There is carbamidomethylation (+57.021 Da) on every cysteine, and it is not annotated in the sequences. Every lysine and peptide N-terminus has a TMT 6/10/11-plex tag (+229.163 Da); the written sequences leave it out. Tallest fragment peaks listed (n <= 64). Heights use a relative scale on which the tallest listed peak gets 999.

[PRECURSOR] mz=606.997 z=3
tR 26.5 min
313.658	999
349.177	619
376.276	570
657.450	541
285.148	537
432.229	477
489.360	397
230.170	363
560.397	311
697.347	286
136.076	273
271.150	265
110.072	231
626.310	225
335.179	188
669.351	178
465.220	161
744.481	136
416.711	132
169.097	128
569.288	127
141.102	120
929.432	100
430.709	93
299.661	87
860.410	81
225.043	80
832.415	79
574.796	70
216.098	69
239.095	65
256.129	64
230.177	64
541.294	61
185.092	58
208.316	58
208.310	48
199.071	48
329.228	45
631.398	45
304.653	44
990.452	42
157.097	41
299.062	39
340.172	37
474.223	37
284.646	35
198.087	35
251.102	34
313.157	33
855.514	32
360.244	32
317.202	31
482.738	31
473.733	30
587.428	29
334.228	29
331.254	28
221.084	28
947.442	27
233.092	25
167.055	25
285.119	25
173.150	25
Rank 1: SDHGAYSQSPAIK
Match probability: 99%
Calculated mass: 1817.9678 Da | Explained intensity: 83% | From protein: DDB1- and CUL4-associated factor 1 (DCAF1, Q9Y4B6) | Species: Homo sapiens | Order not fixed by the main ion series: none
Ion assignments: [(110.072, "imm. H"), (136.076, "imm. Y"), (141.102, "internal PA-CO"), (157.097, "internal SP-CO"), (169.097, "internal PA"), (185.092, "internal SP"), (198.087, "internal SQ-H2O"), (216.098, "internal SQ"), (230.170, "whole tag"), (233.092, "internal YS-H2O"), (251.102, "internal YS"), (256.129, "internal SPA"), (285.148, "b3^2"), (304.653, "b4-H2O^2"), (313.658, "b4^2"), (317.202, "b1"), (329.228, "y4^2"), (340.172, "b5-H2O^2"), (349.177, "b5^2"), (376.276, "y1"), (430.709, "b6^2"), (432.229, "b2"), (465.220, "b7-H2O^2"), (474.223, "b7^2"), (489.360, "y2"), (541.294, "a3"), (560.397, "y3"), (569.288, "b3"), (626.310, "b4"), (657.450, "y4"), (669.351, "a5"), (697.347, "b5"), (744.481, "y5"), (832.415, "a6"), (855.514, "y6-NH3"), (860.410, "b6"), (929.432, "b7-H2O"), (947.442, "b7")]

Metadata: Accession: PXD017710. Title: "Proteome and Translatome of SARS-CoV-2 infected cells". The biological material was derived from Homo sapiens. The sample: run type: fraction series; material: cells; fraction: 7. enzyme=trypsin. Acquisition: HCD on Q Exactive HF.